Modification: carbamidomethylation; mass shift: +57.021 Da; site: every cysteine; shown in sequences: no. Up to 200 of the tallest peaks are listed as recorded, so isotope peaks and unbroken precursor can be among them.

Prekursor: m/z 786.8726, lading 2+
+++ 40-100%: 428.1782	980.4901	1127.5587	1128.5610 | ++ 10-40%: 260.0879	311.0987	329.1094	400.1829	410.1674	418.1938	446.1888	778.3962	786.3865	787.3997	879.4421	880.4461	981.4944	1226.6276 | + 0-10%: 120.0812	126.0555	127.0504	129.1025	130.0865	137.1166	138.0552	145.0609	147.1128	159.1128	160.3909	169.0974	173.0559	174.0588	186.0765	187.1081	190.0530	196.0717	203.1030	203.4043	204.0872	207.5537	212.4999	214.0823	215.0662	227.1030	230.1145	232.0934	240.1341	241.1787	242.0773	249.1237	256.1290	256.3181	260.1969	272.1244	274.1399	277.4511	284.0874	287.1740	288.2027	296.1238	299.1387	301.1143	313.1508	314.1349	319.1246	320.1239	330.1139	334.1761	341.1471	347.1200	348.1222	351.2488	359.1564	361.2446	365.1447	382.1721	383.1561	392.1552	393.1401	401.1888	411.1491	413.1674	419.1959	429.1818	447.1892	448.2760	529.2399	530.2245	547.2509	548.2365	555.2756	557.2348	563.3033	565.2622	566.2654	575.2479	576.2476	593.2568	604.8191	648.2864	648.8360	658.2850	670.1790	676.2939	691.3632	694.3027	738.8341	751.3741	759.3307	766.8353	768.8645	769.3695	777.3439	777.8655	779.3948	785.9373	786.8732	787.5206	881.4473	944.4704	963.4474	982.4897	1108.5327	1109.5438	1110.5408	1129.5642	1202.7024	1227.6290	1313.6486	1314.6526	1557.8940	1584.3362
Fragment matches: y1 +K (147.1128); y2 +L (260.1969); y3 +T (361.2446); y4 +S (448.2760); y5 +D (563.3033); y6 +Q (691.3632); y7 +S (778.3962); y8 +T (879.4421); y9 +T (980.4901); y10 +F (1127.5587); y11 +V (1226.6276); y12 +S (1313.6486); b2 +N(+0.98)G (173.0559); b3 +S (260.0879); b4 +S (347.1200); b5 +V (446.1888); b6 +F (593.2568); b7 +T (694.3027); y1-18 (129.1025); y1-17 (130.0865); y10-18 (1109.5438); y10-18^2+ (555.2756); b3-18 (242.0773); b4-18 (329.1094); b5-18 (428.1782); b6-18 (575.2479); b7-18 (676.2939); b8-18 (777.3439); a2 (145.0609); a3 (232.0934); a4 (319.1246); a5 (418.1938); a6 (565.2622); p-18^2+ (777.8655); p^2+ (786.8732); internal-SV-28 (159.1128); internal-SV-18 (169.0974); internal-SV (187.1081); internal-TT (203.1030); internal-FT (249.1237); internal-SSV-18 (256.1290); internal-SSV (274.1399); internal-SVF (334.1761); immonium F (120.0812); b4-18 isotope (330.1139); b4 isotope (348.1222); a5 isotope (419.1959); b5-18 isotope (429.1818); b5 isotope (447.1892); a6 isotope (566.2654); b6-18 isotope (576.2476); y7 isotope (779.3948); y8 isotope (880.4461); y8 2nd isotope (881.4473); y9 isotope (981.4944); y9 2nd isotope (982.4897); y10-18 isotope (1110.5408); y10 isotope (1128.5610); y10 2nd isotope (1129.5642); y11 isotope (1227.6290); y12 isotope (1314.6526)
Candidate: N(+0.98)GSSVFTTSQDSTLK (confidence 99%)
PTMs: deamidation on N1; Molecular formula: C65H105N17O28; Calculated monoisotopic mass: 1571.7315 Da; Precursor mass error: -0.5 ppm; Share of listed intensity explained: 77%; Protein: Protein FAN (NSMAF, Q92636); Protein positions: 641-655; Residues whose order the peaks leave open: N1-G2

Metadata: The specimen is from Homo sapiens. Experimental condition: material: cells; strain: 143B.TK- and its rho0 derivative (mixed); method: SILAC labelling, Q Exactive; silac mix: rho0 cells versus parental 143B.TK- cells. Protein digestion was performed with trypsin. Fragmentation: HCD.